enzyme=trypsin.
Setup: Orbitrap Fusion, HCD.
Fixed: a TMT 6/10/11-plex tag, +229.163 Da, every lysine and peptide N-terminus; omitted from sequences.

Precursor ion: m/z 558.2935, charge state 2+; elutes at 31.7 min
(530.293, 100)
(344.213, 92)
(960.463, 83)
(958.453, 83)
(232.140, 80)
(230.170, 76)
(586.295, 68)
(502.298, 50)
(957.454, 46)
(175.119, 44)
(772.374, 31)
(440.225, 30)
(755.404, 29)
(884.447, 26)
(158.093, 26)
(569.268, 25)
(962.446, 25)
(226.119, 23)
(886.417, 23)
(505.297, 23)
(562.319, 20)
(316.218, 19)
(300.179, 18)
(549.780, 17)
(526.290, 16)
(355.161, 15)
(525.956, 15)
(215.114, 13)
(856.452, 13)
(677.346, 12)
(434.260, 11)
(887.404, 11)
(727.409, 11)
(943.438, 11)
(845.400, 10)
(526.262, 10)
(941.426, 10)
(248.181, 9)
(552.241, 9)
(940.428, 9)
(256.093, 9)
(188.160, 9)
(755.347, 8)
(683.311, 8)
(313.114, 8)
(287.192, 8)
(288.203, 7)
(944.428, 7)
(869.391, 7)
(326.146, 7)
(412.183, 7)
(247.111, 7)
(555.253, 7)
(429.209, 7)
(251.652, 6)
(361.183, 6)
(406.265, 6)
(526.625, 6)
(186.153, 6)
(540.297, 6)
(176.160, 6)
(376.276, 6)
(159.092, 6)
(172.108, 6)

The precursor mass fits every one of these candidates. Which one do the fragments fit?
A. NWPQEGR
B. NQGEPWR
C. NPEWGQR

A, which is NWPQEGR. Match counts for b and y ions: 9 for A, 3 for B and 3 for C.

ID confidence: 99%
Fragment annotation: y1 (175.119), y2 (232.140), y3 (361.183), y5 (586.295), y6 (772.374), b1 (344.213), b2 (530.293), b4 (755.404), b5 (884.447), y1-NH3 (158.093), y2-NH3 (215.114), y5-NH3 (569.268), y6-NH3 (755.347), a1 (316.218), a2 (502.298), a4 (727.409), a5 (856.452), precursor-NH3^2+ (549.780), PQ internal (226.119), PQE internal (355.161), PQEG internal (412.183), immonium W (159.092), intact tag (230.170)